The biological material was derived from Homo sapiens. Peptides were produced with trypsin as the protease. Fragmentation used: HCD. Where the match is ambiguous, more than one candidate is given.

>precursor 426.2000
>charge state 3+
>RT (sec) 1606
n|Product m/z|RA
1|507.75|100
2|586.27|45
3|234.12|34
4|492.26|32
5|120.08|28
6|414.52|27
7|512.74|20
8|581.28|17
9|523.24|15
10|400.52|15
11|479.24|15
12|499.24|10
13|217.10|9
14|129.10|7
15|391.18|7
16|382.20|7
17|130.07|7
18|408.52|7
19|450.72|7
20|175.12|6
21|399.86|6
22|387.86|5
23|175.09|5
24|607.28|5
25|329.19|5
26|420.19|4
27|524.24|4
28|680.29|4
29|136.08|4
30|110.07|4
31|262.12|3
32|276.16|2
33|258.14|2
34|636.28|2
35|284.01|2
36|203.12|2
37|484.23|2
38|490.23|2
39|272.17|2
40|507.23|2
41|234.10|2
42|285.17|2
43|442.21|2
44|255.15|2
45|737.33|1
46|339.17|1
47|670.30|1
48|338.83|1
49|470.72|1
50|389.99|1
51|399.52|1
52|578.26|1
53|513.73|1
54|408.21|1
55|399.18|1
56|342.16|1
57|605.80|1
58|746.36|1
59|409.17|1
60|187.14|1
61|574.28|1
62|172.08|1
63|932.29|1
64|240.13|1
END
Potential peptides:
* N(+0.98)FGGHRDYGPR (confident, 98%)
Modifications: deamidation on N1 | Precursor mass error: +2.9 ppm | Intensity explained: 51% | Bond coverage: 10 of 10 | From protein: TATA-binding protein-associated factor 2N (TAF15, Q92804) | Observed mass: 1275.578 Da | Stretches of unproven order: none
Fragment matches:
110.07  imm H
120.08  imm F
136.08  imm Y
175.12  y1
255.15  y2-NH3
262.12  internal FGG
272.17  y2
329.19  y3
338.83  y9+++
339.17  y9+++ iso1
382.20  y6++
387.86  y10+++
408.21  internal GGHR
420.19  parent-H2O+++
442.21  y7-NH3++
450.72  y7++
470.72  y8-NH3++
479.24  y8++
492.26  y4
499.24  y9-NH3++
507.75  y9++
581.28  y10++
607.28  y5
670.30  b6
746.36  y6-NH3